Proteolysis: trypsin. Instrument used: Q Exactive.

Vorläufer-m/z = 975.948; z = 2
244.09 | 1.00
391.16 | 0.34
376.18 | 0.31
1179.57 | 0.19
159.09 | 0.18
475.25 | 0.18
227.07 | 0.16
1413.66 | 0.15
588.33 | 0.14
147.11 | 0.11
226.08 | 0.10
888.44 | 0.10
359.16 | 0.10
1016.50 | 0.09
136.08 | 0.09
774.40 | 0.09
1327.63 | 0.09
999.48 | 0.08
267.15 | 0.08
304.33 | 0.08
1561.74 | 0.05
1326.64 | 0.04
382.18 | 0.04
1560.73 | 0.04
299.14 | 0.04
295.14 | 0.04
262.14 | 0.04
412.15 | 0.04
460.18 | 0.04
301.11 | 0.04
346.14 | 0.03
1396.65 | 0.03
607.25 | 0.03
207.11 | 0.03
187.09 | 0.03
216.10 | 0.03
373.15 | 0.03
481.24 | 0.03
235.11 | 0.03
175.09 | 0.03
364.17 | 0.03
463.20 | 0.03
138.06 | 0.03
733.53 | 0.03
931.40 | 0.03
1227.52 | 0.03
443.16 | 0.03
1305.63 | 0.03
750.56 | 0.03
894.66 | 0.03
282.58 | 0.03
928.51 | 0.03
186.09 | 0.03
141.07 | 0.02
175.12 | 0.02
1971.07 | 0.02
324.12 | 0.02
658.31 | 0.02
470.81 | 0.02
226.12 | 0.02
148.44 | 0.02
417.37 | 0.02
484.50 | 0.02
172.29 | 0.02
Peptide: DQFFSFYQNGELVNDK, firm, 99%
Modifications: none
Molecular formula: C89H123N21O29
Bond coverage: 13 of 15
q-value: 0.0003
Precursor neutral mass: 1949.881 Da
Cleavage: one end was not made by the enzyme
Order not shown by the fragments: D1-Q2, G10-E11
Explained peaks:
- 136.08: imm(Y)
- 147.11: y1
- 207.11: FS-CO internal
- 216.10: a2
- 226.08: b2-H2O
- 227.07: b2-NH3
- 235.11: FS internal
- 244.09: b2
- 262.14: y2
- 267.15: FF-CO internal
- 295.14: FF internal
- 301.11: NGE internal
- 359.16: y3-NH3
- 364.17: FFS-H2O internal
- 373.15: b3-H2O
- 376.18: y3
- 382.18: FFS internal
- 391.16: b3
- 475.25: y4
- 588.33: y5
- 607.25: b5-H2O
- 774.40: y7
- 888.44: y8
- 999.48: y9-NH3
- 1016.50: y9
- 1179.57: y10
- 1326.64: y11
- 1396.65: y12-NH3
- 1413.66: y12
- 1560.73: y13
- 1561.74: y13 iso1